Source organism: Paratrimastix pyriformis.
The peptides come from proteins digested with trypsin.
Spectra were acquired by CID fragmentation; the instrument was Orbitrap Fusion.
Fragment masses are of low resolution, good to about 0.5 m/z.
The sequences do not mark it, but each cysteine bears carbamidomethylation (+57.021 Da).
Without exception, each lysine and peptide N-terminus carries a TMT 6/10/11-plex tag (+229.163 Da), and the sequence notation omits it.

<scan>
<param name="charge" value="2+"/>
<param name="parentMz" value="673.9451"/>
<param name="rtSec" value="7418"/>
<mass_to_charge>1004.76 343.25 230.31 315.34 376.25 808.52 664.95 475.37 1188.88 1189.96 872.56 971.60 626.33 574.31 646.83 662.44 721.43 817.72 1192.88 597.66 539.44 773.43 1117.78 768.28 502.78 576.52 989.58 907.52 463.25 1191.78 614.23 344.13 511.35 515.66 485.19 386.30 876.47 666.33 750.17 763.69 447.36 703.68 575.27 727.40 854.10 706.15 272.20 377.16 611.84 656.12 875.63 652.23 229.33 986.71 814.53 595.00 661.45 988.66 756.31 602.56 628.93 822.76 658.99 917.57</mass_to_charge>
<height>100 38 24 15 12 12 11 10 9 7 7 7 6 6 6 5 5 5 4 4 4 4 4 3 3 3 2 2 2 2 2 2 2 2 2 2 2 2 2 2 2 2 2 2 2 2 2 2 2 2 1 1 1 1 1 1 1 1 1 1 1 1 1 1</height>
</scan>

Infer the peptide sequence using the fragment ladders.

The precursor sits at m/z 673.9451 with charge 2+, so the neutral mass is 1345.876 Da.

y ladder as read from the C-terminus, with water plus a proton (19.018) as the base:
y1 376.25: +357.23 = K(+229.16)
y2 475.37: +99.12 = V
y3 574.31: +98.94 = V
y4 721.43: +147.12 = F
y5 808.52: +87.09 = S
y6 907.52: +99.00 = V
y7 1004.76: +97.24 = P
Step from the final y ion to the whole peptide (MH+): 342.12 = L/I with the terminal +229.16

Start at 1.007 (a proton) and follow the b series from the N-terminus:
b1 343.25: +342.24 = L/I with the terminal +229.16
b3 539.44: +196.19 = a gap that fits P + V (order open)
b4 626.33: +86.89 = S
b5 773.43: +147.10 = F
b6 872.56: +99.13 = V
b7 971.60: +99.04 = V
Delta (MH+ - H2O - last b): 357.27 = K(+229.16)

For the matched peptide, LPVSFVVK, the calculated mass is 1345.874 Da. The mass differences alone cannot distinguish L from I.

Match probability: 0.99
Ion assignments: 315.34 is a(1), 343.25 is b(1), 376.25 is y(1), 377.16 is y(1) isotope, 475.37 is y(2), 502.78 is y(7)++, 539.44 is b(3), 574.31 is y(3), 575.27 is y(3) isotope, 626.33 is b(4), 664.95 is p-H2O++, 721.43 is y(4), 773.43 is b(5), 808.52 is y(5), 872.56 is b(6), 907.52 is y(6), 971.60 is b(7), 1004.76 is y(7)